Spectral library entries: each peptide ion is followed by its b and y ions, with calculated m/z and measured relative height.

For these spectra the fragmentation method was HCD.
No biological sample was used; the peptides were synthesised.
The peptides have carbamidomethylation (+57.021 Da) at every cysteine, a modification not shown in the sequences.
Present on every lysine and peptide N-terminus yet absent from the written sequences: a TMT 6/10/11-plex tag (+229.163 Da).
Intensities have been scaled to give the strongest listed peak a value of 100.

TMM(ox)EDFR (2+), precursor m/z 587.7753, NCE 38
175.12	12	y1
322.19	100	y2
331.22	8	b1
437.21	3	y3
462.26	7	b2
609.29	1	b3
853.36	4	b5

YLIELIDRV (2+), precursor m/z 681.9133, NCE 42
118.09	1	y1
274.19	88	y2
389.21	6	y3
393.23	69	b1
502.30	5	y4
506.32	63	b2
615.38	24	y5
619.40	45	b3
623.37	4	b8^2
744.43	12	y6
748.44	100	b4
857.51	15	y7
861.53	41	b5
970.59	16	y8
974.61	5	b6
1089.64	17	b7

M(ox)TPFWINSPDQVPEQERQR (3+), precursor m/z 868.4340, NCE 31
175.12	21	y1
230.14	15	y3^2
303.18	6	y2
358.69	19	y5^2
377.21	6	b1
459.28	5	y3
471.74	22	y7^2
478.25	10	b2
521.28	6	y8^2
585.30	100	y9^2
691.34	9	y11^2
716.38	3	y5
722.37	11	b4
734.86	6	y12^2
791.88	7	y13^2
848.42	56	y14^2
908.45	16	b5
941.46	5	y15^2
942.48	18	y7
1021.54	12	b6
1041.54	6	y8
1063.52	48	y17^2
1114.05	11	y18^2
1135.58	7	b7
1169.60	9	y9
1222.61	8	b8
1434.69	10	b10

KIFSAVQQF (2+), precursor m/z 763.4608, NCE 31
166.09	10	y1
294.14	12	y2
422.20	5	y3
467.81	19	b4^2
503.33	67	b5^2
552.86	73	b6^2
587.43	12	b1
616.89	100	b7^2
680.92	49	b8^2
700.51	7	b2
847.58	6	b3
934.61	7	b4
1005.65	20	b5
1104.72	23	b6
1232.78	16	b7

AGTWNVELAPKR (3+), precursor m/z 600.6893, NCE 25
175.12	16	y1
301.21	12	b1
315.22	14	y3^2
350.74	10	y4^2
407.28	100	y5^2
459.28	6	b3
521.33	9	y7^2
629.43	14	y3
645.36	8	b4
671.40	9	y9^2
700.47	8	y4
750.43	31	y11^2
759.40	39	b5
813.47	20	b11^2
858.47	16	b6
942.59	13	y6
987.51	60	b7
1171.63	10	b9

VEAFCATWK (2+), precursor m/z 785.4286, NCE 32
329.24	76	b1
376.28	84	y1
458.28	100	b2
529.32	67	b3
562.36	64	y2
663.40	49	y3
676.39	48	b4
734.44	38	y4
836.42	45	b5
894.47	45	y5
907.45	37	b6
1008.50	42	b7
1041.54	34	y6
1112.58	36	y7
1194.58	8	b8
1241.62	41	y8

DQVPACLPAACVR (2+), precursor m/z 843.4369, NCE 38
175.12	23	y1
274.19	5	y2
345.20	65	b1
434.22	3	y3
473.26	100	b2
505.26	3	y4
572.32	43	b3
576.29	2	y5
669.38	2	b4
673.35	12	y6
740.41	4	b5
786.43	3	y7
900.44	7	b6
946.46	2	y8
1013.53	5	b7
1017.50	3	y9
1114.55	31	y10
1213.62	3	y11
1341.68	4	y12

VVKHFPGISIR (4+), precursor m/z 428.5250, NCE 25
175.12	3	y1
288.20	1	y2
308.21	20	b4^3
321.70	64	y6^2
329.24	1	b1
357.24	12	b5^3
375.24	8	y3
389.59	1	b6^3
393.29	23	b3^2
395.23	5	y7^2
408.59	4	b7^3
428.60	7	y9^3
461.82	100	b4^2
488.32	6	y4
535.35	53	b5^2
545.34	22	y5
612.39	2	b7^2
642.39	52	y6

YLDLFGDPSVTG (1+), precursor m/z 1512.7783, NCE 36
393.23	25	b1
460.24	1	y5
506.32	13	b2
621.34	100	b3
734.43	23	b4
881.50	11	b5
938.52	7	b6
1053.55	34	b7
1150.60	1	b8
1237.63	2	b9

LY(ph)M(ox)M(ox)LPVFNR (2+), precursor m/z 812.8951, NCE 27
175.12	55	y1
289.16	26	y2
343.25	41	b1
436.23	55	y3
586.28	8	b2
632.35	100	y5
733.32	11	b3
745.44	12	y6
880.35	12	b4
993.44	60	b5
1189.56	23	b7
1282.54	9	y9
1336.63	13	b8
1450.67	11	b9

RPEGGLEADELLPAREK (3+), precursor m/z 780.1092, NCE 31
376.28	19	y1
386.27	42	b1
415.26	14	y5^2
471.80	5	y6^2
484.77	3	b7^2
505.32	6	y2
528.34	37	y7^2
577.80	13	b9^2
592.86	100	y8^2
612.37	12	b3
642.33	22	b10^2
650.38	4	y9^2
685.90	20	y10^2
698.87	27	b11^2
750.42	5	y11^2
755.41	26	b12^2
829.51	19	y5
863.98	21	y14^2
917.50	6	b15^2
928.50	3	y15^2
942.59	5	y6
968.54	18	b7
977.03	85	y16^2
982.03	6	b16^2
1154.60	53	b9
1184.72	3	y8
1283.64	17	b10
1396.73	5	b11
1509.81	6	b12

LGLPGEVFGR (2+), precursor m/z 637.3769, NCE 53
175.12	43	y1
232.14	15	y2
343.25	44	b1
379.21	11	y3
400.28	100	b2
478.28	17	y4
513.36	64	b3
607.32	2	y5
610.41	2	b4
664.34	4	y6
667.43	16	b5
761.39	10	y7
796.48	13	b6
931.50	4	y9